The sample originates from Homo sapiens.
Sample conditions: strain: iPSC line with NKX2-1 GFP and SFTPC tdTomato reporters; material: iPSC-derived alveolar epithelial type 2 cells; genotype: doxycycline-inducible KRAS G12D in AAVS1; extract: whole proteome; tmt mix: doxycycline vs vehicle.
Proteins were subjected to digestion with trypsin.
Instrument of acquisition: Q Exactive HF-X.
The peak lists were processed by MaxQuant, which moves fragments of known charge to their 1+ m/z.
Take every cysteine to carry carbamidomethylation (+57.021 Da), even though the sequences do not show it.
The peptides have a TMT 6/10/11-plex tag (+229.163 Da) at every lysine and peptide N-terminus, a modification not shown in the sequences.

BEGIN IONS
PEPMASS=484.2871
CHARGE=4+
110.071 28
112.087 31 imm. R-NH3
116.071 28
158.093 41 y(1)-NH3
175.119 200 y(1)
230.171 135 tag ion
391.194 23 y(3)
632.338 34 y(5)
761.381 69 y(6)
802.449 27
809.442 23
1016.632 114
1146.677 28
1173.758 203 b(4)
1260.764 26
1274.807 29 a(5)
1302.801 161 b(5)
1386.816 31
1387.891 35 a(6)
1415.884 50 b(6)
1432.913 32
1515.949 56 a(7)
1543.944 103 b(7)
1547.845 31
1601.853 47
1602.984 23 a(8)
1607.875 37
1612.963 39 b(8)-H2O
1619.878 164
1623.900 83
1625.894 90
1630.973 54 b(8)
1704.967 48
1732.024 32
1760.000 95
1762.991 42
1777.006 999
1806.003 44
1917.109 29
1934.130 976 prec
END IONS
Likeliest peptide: NKKDELQSER, probability 0.99
Calculated mass: 1933.1201 Da
Bond coverage: 6 of 9
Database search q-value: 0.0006
Precursor neutral mass: 1933.119 Da
Residues the ladder does not order: N1-D4